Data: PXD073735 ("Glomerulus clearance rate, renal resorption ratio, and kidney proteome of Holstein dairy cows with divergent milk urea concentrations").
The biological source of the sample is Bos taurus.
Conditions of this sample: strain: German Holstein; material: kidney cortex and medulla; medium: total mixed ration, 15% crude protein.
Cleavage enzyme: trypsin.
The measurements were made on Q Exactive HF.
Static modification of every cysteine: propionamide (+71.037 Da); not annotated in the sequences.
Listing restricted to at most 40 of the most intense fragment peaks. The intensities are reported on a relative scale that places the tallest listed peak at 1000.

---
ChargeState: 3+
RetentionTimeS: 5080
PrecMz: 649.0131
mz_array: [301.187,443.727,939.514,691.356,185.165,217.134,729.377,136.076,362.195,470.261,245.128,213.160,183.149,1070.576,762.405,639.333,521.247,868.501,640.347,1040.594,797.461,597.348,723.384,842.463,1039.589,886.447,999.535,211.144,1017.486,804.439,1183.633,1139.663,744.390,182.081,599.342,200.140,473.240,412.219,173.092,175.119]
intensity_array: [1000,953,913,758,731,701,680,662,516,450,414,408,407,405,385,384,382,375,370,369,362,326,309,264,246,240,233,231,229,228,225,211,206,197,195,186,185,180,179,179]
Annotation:
ion	m/z
imm. Y	136.076
a2	185.165
b2	213.160
y3	301.187
y4-H2O	412.219
y9(2+)	470.261
b6	599.342
int. PLGELE	639.333
y7	729.377
b7-H2O	744.390
b7	762.405
y8	842.463
y9	939.514
y11	1183.633
Proposed sequence: VILGTDYPFPLGELEPGK (90%)
Mods: none; Calculated monoisotopic mass: 1944.0244 Da; Intensity explained: 42%; Taxon: Bos taurus; Precursor neutral mass: 1944.017 Da
Probable second peptide in the scan: TALGRPISSVGVLGLGTMGR (3+), giving b2 173.092, y1 175.119, y5 521.247, y7 691.356, y8 804.439, b11 1039.589